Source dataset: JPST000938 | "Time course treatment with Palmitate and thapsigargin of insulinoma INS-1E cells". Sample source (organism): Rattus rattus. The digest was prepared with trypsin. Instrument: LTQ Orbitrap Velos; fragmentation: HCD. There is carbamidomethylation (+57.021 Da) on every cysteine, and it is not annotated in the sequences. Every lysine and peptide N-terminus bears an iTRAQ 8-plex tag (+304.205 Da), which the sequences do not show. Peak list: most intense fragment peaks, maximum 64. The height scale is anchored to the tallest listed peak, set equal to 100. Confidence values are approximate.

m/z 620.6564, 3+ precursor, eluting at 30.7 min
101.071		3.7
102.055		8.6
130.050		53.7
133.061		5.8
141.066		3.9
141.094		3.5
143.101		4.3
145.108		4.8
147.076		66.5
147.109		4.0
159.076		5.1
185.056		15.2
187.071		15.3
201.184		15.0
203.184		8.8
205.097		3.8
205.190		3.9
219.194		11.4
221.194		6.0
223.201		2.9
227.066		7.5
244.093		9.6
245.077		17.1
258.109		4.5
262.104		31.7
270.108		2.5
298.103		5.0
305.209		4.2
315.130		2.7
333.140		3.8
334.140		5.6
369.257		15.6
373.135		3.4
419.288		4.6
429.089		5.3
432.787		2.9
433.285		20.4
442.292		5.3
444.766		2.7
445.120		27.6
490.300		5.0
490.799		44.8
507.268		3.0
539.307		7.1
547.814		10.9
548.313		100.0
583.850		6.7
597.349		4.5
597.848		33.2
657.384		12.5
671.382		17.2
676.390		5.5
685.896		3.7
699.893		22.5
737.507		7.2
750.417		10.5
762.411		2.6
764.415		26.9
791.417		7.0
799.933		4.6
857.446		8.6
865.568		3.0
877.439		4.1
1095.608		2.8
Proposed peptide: KQN[Deamidated]DVFGEADQ
Est. probability: 98%
PTMs: deamidation on N3
Chemical formula: C66[13C]14H126N20[15N]2O28
Calculated monoisotopic mass: 1858.9522 Da
Matched intensity: 72%
Bond coverage: 10 of 10
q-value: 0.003
Protein: Rab GDP dissociation inhibitor alpha (Gdi1, P50398)
Location: 437-447
Neutral mass: 1858.947 Da
Fragment annotation:
ion	m/z
imm. Q	101.071
imm. E	102.055
y1-NH3	130.050
y1	147.076
internal-GE-CO	159.076
internal-GE	187.071
internal-FG	205.097
y2-H2O	244.093
y2-NH3	245.077
internal-GEA	258.109
y2	262.104
cleaved tag	305.209
y3-H2O	315.130
y3	333.140
internal-FGE	334.140
b1^2	369.257
internal-GEAD	373.135
b2^2	433.285
b3^2	490.799
b4-H2O^2	539.307
b4^2	548.313
b5^2	597.848
b6^2	671.382
b7^2	699.893
b1	737.507
b8^2	764.415
b9-NH3^2	791.417
b9^2	799.933
b10^2	857.446
b2	865.568
b4	1095.608